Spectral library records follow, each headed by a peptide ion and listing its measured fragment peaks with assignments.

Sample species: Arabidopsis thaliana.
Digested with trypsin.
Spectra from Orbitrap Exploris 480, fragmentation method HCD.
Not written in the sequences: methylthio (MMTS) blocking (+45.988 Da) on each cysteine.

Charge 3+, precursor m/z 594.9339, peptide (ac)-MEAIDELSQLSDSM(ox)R
120.082; 100
146.064; 882 a1
157.135; 125
167.993; 106
174.059; 949 b1
175.120; 183 y1
185.457; 94
201.088; 148 EA internal
201.124; 106 LS internal
216.099; 117 SQ internal
217.083; 144 DE-CO internal
227.299; 999
229.119; 242 ID internal
245.078; 460 DE internal
303.102; 830 b2
314.173; 92 EAI internal
339.079; 100
345.190; 242 y3-CH4SO
355.620; 94
358.161; 269 IDE internal
374.139; 701 b3
395.258; 105
409.187; 288 y3
411.190; 125
418.778; 92
429.199; 304 EAID internal
460.217; 170 y4-CH4SO
509.088; 96
523.755; 116
524.216; 114 y4
537.383; 100
547.248; 840 y5-CH4SO
558.244; 125
611.248; 827 y5
627.260; 95
660.334; 517 y6-CH4SO
724.331; 519 y6
788.394; 321 y7-CH4SO
804.903; 99
852.390; 138 y7
875.425; 518 y8-CH4SO
939.427; 680 y8
940.413; 121
988.514; 162 y9-CH4SO
1052.509; 137 y9
1296.585; 134 y11
Match probability: 99%